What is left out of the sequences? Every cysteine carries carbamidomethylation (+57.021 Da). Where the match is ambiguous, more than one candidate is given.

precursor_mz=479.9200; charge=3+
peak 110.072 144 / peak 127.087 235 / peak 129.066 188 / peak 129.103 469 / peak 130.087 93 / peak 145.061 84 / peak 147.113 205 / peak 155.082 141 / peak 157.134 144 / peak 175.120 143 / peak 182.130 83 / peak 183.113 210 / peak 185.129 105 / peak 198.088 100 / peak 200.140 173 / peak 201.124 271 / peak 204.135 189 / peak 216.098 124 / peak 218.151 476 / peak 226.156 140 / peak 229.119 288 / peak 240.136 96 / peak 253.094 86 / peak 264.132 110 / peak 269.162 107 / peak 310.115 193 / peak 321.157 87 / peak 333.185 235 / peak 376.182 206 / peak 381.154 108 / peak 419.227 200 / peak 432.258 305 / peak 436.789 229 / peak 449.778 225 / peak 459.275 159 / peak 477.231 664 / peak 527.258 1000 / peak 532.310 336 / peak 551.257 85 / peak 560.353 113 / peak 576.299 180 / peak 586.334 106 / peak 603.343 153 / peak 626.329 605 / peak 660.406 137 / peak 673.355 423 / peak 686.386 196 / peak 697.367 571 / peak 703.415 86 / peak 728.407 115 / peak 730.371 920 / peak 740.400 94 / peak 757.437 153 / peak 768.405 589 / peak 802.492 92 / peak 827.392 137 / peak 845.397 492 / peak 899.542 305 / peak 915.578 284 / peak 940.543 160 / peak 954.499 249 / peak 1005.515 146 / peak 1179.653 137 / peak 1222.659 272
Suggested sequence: AGSPK[Carbamyl]SVAAVGHDAK
Conf.: 0.90
Lower-ranked matches: none found
PTMs: carbamylation on K5
Elemental formula: C60H100N20O21
Share of listed intensity explained: 39%
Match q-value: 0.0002
Fragment matches:
| m/z | ion |
|---|---|
| 527.258 | y5 |
| 626.329 | y6 |
| 768.405 | y8 |
| 697.367 | y7 |
| 218.151 | y2 |
| 129.103 | y1-H2O |
| 1222.659 | y12 |
| 201.124 | y2-NH3 |
| 954.499 | y10 |
| 147.113 | y1 |
| 310.115 | GHD internal |
| 129.066 | b2 |
| 200.140 | y2-H2O |
| 110.072 | imm. H |
| 216.098 | b3 |
| 264.132 | y5^2+ |
| 381.154 | GHDA internal |
| 198.088 | b3-H2O |
| 130.087 | y1-NH3 |

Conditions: Origin (species): Enterobacter cloacae. Experimental condition: strain: ATCC 23355; material: cell lysate; extract: streptavidin enrichment of click-labelled proteins. Protein cleavage by trypsin. Which instrument? Q Exactive Plus. Processing: isotope clusters collapsed and converted to charge 1; other peaks left as measured.